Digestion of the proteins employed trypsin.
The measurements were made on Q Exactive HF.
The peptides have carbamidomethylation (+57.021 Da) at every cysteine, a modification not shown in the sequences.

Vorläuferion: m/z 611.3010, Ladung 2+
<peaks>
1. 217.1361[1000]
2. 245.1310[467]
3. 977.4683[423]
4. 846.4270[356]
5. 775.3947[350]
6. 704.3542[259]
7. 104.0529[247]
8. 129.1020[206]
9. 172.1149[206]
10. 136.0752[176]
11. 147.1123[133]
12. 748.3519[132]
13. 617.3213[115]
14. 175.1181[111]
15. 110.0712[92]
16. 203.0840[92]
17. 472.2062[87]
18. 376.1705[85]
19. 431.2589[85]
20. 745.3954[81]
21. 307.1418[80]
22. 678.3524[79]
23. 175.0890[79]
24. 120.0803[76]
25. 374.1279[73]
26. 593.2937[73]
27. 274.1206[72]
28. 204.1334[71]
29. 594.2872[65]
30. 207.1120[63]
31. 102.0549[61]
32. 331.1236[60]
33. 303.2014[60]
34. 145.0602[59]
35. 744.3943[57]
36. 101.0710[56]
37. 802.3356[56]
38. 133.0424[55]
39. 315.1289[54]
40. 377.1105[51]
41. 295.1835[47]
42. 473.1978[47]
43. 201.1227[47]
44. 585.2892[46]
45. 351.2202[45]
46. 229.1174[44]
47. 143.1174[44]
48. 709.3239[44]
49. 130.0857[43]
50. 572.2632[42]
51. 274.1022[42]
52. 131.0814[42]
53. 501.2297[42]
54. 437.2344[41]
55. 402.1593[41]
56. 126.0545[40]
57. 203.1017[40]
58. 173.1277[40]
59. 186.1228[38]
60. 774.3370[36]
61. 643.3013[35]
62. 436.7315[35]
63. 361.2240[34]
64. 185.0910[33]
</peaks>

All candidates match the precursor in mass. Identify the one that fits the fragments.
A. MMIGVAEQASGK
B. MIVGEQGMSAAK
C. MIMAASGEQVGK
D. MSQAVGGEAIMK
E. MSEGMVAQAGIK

C fits best. b and y ions matched in the spectrum: 4 for A, 3 for B, 11 for C, 1 for D and 1 for E.

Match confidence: confident
Peak annotations: 101.0710 immonium Q, 102.0549 immonium E, 104.0529 immonium M, 129.1020 y1-18, 130.0857 y1-17, 145.0602 SG internal, 147.1123 y1, 175.0890 MA-28 internal, 186.1228 y2-18, 203.0840 MA internal, 204.1334 y2, 217.1361 a2, 245.1310 b2, 274.1022 SGE internal, 274.1206 MAA internal, 303.2014 y3, 315.1289 GEQ internal, 376.1705 b3, 402.1593 SGEQ internal, 431.2589 y4, 617.3213 y6, 704.3542 y7, 775.3947 y8, 846.4270 y9, 977.4683 y10